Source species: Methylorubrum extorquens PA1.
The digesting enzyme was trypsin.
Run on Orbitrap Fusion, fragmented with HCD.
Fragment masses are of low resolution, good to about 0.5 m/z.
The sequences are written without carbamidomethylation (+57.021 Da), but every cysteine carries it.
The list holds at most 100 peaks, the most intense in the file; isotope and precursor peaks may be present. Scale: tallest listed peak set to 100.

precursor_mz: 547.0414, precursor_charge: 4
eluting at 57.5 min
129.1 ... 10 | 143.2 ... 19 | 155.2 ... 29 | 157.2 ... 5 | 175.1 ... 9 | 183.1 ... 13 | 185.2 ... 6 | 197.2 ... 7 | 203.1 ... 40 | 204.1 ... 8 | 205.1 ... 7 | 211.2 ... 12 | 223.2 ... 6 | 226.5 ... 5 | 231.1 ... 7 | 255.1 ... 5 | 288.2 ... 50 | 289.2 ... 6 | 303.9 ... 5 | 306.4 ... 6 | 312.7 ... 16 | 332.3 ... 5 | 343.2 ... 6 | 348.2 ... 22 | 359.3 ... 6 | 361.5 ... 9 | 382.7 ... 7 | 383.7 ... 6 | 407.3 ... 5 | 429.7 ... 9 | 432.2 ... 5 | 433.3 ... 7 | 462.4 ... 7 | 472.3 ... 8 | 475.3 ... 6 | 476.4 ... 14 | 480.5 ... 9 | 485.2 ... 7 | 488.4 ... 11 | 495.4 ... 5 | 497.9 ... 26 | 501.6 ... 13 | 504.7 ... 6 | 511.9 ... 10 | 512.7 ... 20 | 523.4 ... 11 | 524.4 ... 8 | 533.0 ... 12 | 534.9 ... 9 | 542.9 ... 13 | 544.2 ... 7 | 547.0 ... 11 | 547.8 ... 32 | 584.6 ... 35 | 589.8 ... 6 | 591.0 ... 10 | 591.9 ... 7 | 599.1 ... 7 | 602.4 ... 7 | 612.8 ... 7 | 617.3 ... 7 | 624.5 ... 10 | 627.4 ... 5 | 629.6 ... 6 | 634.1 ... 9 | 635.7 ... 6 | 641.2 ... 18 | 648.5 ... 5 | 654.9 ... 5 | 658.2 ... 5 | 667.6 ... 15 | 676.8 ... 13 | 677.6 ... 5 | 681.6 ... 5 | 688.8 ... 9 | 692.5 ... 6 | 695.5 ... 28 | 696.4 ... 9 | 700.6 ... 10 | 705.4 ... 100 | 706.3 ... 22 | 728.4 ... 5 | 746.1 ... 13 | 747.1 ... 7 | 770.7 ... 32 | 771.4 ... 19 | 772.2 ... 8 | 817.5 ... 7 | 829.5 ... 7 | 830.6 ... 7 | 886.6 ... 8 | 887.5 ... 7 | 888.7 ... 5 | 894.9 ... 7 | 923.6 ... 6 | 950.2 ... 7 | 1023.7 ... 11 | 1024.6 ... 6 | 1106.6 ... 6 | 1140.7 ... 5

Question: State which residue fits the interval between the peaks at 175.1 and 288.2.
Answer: Observed difference: 113.1. Matching residue: leucine or isoleucine (L/I). Residue mass: 113.1.

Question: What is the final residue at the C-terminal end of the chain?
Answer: Arginine, symbol R.

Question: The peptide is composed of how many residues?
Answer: 21 residues long.

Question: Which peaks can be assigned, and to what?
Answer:
175.1	y1 +R
288.2	y2 +L
700.6	y6
476.4	y9²⁺ +GGH
584.6	y11²⁺ +TD
641.2	y12²⁺ +L
746.1	y14²⁺ +PL
497.9	y14³⁺
312.7	b6²⁺
695.5	b7 +A
348.2	b7²⁺
129.1	a1
542.9	prec-H2O⁴⁺
696.4	b7 isotope

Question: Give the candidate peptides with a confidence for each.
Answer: RHDASGAPLLTDGGHAILDLR (confident, 99%)

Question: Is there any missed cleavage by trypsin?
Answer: n = 1; after R1.

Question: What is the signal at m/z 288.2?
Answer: That's y2 at m/z 288.2, in other words the last 2 residues (LR), charge 1+.